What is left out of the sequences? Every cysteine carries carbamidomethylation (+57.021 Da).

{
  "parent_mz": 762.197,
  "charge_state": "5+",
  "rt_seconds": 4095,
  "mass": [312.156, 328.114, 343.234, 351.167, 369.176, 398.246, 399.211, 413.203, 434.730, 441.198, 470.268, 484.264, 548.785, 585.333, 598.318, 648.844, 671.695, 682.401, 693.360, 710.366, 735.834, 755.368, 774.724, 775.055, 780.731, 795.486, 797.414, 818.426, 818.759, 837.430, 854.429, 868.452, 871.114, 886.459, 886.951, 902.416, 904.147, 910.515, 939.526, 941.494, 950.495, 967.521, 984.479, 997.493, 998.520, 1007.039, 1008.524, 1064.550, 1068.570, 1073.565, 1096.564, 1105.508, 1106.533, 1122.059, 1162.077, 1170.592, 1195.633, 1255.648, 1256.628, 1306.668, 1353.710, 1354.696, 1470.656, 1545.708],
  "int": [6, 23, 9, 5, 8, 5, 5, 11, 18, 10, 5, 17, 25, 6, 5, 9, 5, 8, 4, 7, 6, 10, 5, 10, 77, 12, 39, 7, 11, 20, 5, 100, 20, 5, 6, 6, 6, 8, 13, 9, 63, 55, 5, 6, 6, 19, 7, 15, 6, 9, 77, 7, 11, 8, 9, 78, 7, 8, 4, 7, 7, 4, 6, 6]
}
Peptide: LIRDSPDAVEVTGLPDDIPFRNPNTYDIHRLEK picked at isotope +1 (90%)
Modifications: none; Molecular formula: C168H265N47O54; Theoretical neutral mass: 3804.9435 Da; Intensity explained: 82%; Cleavages seen: 17 of 32; Source protein: General transcription factor II-I repeat domain-containing protein 1 (GTF2IRD1, Q9UHL9); Protein positions: 830-862; Species: Homo sapiens; Measured neutral mass: 3805.949 Da (M+1 peak); Residues whose order the peaks leave open: L1-S5, P6-D7, P19-N22, P23-T25, I28-K33
Peak identities: 795.486: y6 | 398.246: y6^2+ | 910.515: y7 +D | 1073.565: y8 +Y | 693.360: y11^2+ +PNT | 950.495: y15^2+ | 1007.039: y16^2+ +I | 671.695: y16^3+ | 1064.550: y17^2+ +D | 1122.059: y18^2+ +D | 1170.592: y19^2+ +P | 780.731: y19^3+ | 818.426: y20^3+ +L | 1255.648: y21^2+ +G | 837.430: y21^3+ | 871.114: y22^3+ +T | 585.333: b5 | 797.414: b7 +PD | 399.211: b7^2+ | 868.452: b8 +A | 434.730: b8^2+ | 967.521: b9 +V | 484.264: b9^2+ | 1096.564: b10 +E | 548.785: b10^2+ | 1195.633: b11 +V | 598.318: b11^2+ | 648.844: b12^2+ +T | 1353.710: b13 +G | 941.494: y15-H2O^2+ | 998.520: y16-NH3^2+ | 1162.077: y19-NH3^2+ | 939.526: a9 | 1068.570: a10 | 328.114: internal-PDD | 441.198: internal-LPDD | 818.759: y20^3+ isotope

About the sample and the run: The sample analysed here came from Homo sapiens. Sample conditions: strain: U2OS; treatment: untreated; time: 0 h; extract: His10-SUMO-2 conjugate purification (denaturing). Proteolysis: trypsin. Fragmentation mode: HCD.